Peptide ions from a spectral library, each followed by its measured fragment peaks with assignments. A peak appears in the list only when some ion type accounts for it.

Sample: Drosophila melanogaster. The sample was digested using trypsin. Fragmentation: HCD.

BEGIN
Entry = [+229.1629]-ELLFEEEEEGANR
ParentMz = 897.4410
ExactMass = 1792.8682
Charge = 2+
│ m/z │ Intensität │ Zuordnung │
│ 112.0872 │ 145 │ immonium R-NH3 │
│ 120.0811 │ 377 │ immonium F │
│ 158.0927 │ 164 │ y1-NH3+ │
│ 175.1193 │ 759 │ y1+ │
│ 230.1706 │ 1000 │ tag ion │
│ 241.0826 │ 146 │ internal-EE-H2O │
│ 259.0931 │ 189 │ internal-EE │
│ 272.1359 │ 218 │ y2-NH3+ │
│ 331.2187 │ 407 │ a1+ │
│ 359.2136 │ 855 │ b1+ │
│ 417.2212 │ 427 │ y4+ │
│ 444.3036 │ 199 │ a2+ │
│ 472.2980 │ 586 │ b2+ │
│ 546.2647 │ 240 │ y5+ │
│ 557.3862 │ 91 │ a3+ │
│ 585.3825 │ 550 │ b3+ │
│ 675.3069 │ 168 │ y6+ │
│ 732.4507 │ 282 │ b4+ │
│ 804.3493 │ 184 │ y7+ │
│ 861.4942 │ 323 │ b5+ │
│ 933.3920 │ 187 │ y8+ │
│ 990.5394 │ 256 │ b6+ │
│ 1062.4355 │ 149 │ y9+ │
│ 1119.5782 │ 195 │ b7+ │
│ 1209.5046 │ 343 │ y10+ │
│ 1248.6221 │ 134 │ b8+ │
│ 1322.5894 │ 302 │ y11+ │
│ 1435.6726 │ 353 │ y12+ │
END
Assignment confidence: very high

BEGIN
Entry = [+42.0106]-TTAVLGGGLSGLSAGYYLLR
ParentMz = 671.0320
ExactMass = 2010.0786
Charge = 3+
│ m/z │ Intensität │ Zuordnung │
│ 116.0709 │ 129 │ a1+ │
│ 136.0761 │ 1000 │ immonium Y │
│ 175.1194 │ 567 │ y1+ │
│ 227.1031 │ 760 │ b2-H2O+ │
│ 245.1139 │ 176 │ b2+ │
│ 258.1456 │ 186 │ internal-GLS │
│ 285.1565 │ 114 │ internal-LGGG │
│ 298.1408 │ 671 │ b3-H2O+ │
│ 316.1511 │ 859 │ b3+ │
│ 415.2190 │ 272 │ b4+ │
│ 564.3529 │ 186 │ y4+ │
│ 727.4150 │ 115 │ y5+ │
│ 784.4378 │ 500 │ y6+ │
│ 855.4759 │ 323 │ y7+ │
│ 942.5078 │ 715 │ y8+ │
│ 1055.5938 │ 127 │ y9+ │
│ 1112.6121 │ 240 │ y10+ │
│ 1199.6436 │ 370 │ y11+ │
END
Assignment confidence: very high

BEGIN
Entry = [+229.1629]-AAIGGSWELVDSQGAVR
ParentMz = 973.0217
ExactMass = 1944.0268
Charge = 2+
│ m/z │ Intensität │ Zuordnung │
│ 112.0872 │ 65 │ immonium R-NH3 │
│ 158.0927 │ 104 │ y1-NH3+ │
│ 159.0920 │ 134 │ immonium W │
│ 175.1193 │ 626 │ y1+ │
│ 230.1703 │ 895 │ tag ion │
│ 257.1612 │ 86 │ y2-NH3+ │
│ 273.1198 │ 57 │ internal-SQG │
│ 273.2124 │ 330 │ a1+ │
│ 301.2075 │ 575 │ b1+ │
│ 344.2500 │ 214 │ a2+ │
│ 372.2451 │ 769 │ b2+ │
│ 385.2201 │ 58 │ y4-NH3+ │
│ 402.2471 │ 84 │ y4+ │
│ 457.3350 │ 109 │ a3+ │
│ 485.3297 │ 255 │ b3+ │
│ 542.3516 │ 112 │ b4+ │
│ 599.3730 │ 103 │ b5+ │
│ 617.3377 │ 1000 │ y6+ │
│ 658.4115 │ 72 │ a6+ │
│ 686.4057 │ 203 │ b6+ │
│ 732.3663 │ 78 │ y7+ │
│ 944.5198 │ 119 │ y9+ │
│ 1001.5280 │ 228 │ b8+ │
│ 1073.5593 │ 60 │ y10+ │
│ 1114.6106 │ 94 │ b9+ │
│ 1115.6158 │ 122 │ b9+ iso1 │
│ 1328.7079 │ 54 │ b11+ │
│ 1460.7145 │ 122 │ y14+ │
END
Assignment confidence: very high